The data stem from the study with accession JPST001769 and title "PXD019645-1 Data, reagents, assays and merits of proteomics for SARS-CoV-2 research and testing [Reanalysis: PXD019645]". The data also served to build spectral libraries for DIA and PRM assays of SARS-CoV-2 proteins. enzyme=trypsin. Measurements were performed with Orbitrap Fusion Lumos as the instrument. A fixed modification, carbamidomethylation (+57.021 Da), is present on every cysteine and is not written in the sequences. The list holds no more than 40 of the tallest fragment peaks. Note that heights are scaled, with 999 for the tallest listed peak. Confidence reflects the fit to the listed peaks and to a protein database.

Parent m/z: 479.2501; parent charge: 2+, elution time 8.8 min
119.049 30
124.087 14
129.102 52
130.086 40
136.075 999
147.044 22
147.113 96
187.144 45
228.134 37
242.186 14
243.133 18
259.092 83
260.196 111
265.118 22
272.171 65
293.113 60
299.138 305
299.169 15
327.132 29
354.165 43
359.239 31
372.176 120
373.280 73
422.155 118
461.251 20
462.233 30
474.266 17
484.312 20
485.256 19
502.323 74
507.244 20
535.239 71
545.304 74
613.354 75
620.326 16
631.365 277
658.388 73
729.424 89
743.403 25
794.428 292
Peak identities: y1 147.11, y2 260.20, y3 373.28, y4 502.32, y5 631.37, y6 794.43, b2 327.13, y1-H2O 129.10, y1-NH3 130.09, y2-H2O 242.19, y4-H2O 484.31, y5-H2O 613.35, a2 299.14, internal-EL 243.13, internal-EE 259.09, internal-YE-CO 265.12, internal-YE 293.11, internal-EEL-H2O 354.17, internal-EEL 372.18, internal-YEE 422.16, internal-EELL 485.26, internal-YEEL 535.24, Imm-Y 136.08
Leading candidate: YYEELLK
Posterior probability: 99%
Mods: none
Chemical formula: C46H68N8O14
Cleavages seen: 6 of 6
Measured neutral mass: 956.486 Da